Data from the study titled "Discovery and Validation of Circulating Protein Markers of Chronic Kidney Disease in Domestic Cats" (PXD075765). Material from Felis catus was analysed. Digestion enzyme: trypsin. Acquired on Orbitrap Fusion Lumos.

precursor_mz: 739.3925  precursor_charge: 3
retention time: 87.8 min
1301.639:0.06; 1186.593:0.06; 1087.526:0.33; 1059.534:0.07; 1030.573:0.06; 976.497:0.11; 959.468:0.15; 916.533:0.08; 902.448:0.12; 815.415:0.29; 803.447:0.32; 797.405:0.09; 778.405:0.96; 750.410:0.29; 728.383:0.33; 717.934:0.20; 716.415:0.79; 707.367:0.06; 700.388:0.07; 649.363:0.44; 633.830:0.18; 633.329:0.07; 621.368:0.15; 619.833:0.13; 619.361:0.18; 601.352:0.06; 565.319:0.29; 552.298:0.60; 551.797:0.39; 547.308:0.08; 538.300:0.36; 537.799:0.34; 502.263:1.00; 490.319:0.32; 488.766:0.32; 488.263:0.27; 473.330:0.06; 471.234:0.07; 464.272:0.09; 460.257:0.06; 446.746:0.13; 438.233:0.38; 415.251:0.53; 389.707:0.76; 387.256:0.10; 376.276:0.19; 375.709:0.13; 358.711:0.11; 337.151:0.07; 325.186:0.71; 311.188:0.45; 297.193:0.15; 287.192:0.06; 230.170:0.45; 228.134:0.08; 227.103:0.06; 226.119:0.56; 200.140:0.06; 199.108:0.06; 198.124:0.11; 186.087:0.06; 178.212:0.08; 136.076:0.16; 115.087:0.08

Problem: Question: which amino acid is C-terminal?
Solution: Lysine, K.

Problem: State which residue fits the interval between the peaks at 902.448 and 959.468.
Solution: The two peaks differ by 57.020; this matches glycine (G), residue mass 57.021.

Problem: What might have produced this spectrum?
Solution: (+229.16)-SFTYSSGQVNLSPENK(+229.16) 99%

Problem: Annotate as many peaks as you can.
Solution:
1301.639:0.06 ?; 1186.593:0.06 b9; 1087.526:0.33 b8; 1059.534:0.07 a8; 1030.573:0.06 y7; 976.497:0.11 ?; 959.468:0.15 b7; 916.533:0.08 y6; 902.448:0.12 b6; 815.415:0.29 b5; 803.447:0.32 y5; 797.405:0.09 b5-H2O; 778.405:0.96 ?; 750.410:0.29 ?; 728.383:0.33 b4; 717.934:0.20 ?; 716.415:0.79 y4; 707.367:0.06 ?; 700.388:0.07 a4; 649.363:0.44 ?; 633.830:0.18 ?; 633.329:0.07 ?; 621.368:0.15 ?; 619.833:0.13 ?; 619.361:0.18 y3; 601.352:0.06 y3-H2O; 565.319:0.29 b3; 552.298:0.60 ?; 551.797:0.39 ?; 547.308:0.08 b3-H2O; 538.300:0.36 ?; 537.799:0.34 ?; 502.263:1.00 ?; 490.319:0.32 y2; 488.766:0.32 ?; 488.263:0.27 ?; 473.330:0.06 ?; 471.234:0.07 ?; 464.272:0.09 b2; 460.257:0.06 ?; 446.746:0.13 ?; 438.233:0.38 ?; 415.251:0.53 ?; 389.707:0.76 ?; 387.256:0.10 ?; 376.276:0.19 y1; 375.709:0.13 ?; 358.711:0.11 y4²⁺; 337.151:0.07 ?; 325.186:0.71 ?; 311.188:0.45 ?; 297.193:0.15 ?; 287.192:0.06 ?; 230.170:0.45 tag ion; 228.134:0.08 ?; 227.103:0.06 ?; 226.119:0.56 ?; 200.140:0.06 ?; 199.108:0.06 ?; 198.124:0.11 ?; 186.087:0.06 ?; 178.212:0.08 ?; 136.076:0.16 Y immonium; 115.087:0.08 ?

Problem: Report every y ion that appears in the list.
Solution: y1, y2, y3, y4, y5, y6 and y7.